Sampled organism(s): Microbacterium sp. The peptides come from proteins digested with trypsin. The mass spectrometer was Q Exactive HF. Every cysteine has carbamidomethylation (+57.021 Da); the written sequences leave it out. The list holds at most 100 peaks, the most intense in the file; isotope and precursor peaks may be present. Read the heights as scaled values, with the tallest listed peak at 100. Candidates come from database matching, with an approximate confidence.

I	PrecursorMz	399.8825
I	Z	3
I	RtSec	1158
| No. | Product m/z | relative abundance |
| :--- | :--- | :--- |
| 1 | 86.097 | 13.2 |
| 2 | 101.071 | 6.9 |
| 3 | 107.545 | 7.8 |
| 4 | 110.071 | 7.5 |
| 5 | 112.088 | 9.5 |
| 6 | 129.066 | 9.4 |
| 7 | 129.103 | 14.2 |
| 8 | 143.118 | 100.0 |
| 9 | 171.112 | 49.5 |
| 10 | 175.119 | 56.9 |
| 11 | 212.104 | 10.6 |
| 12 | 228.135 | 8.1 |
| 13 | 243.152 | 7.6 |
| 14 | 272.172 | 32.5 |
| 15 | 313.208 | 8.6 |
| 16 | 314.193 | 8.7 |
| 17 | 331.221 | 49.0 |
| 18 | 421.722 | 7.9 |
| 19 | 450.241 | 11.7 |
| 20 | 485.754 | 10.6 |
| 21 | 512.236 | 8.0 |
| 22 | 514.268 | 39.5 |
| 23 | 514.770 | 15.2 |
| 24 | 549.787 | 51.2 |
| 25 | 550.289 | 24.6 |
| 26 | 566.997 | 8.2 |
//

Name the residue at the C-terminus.
That is arginine (R).

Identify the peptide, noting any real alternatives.
VAGAGPGLEDRR, 99%

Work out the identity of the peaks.
imm(L/I) 86.097, internal AG-28 101.071, imm(R-17) 112.088, internal AG 129.066, a2 143.118, b2 171.112, y1 175.119, internal GPG 212.104, b3 228.135, y2-18 313.208, y2-17 314.193, y2 331.221, y8^2+ 450.241, y9^2+ 485.754, internal PGLED 512.236, y10^2+ 514.268, y10^2+ M+1 514.770, y11^2+ 549.787, y11^2+ M+1 550.289

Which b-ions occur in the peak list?
b2 and b3.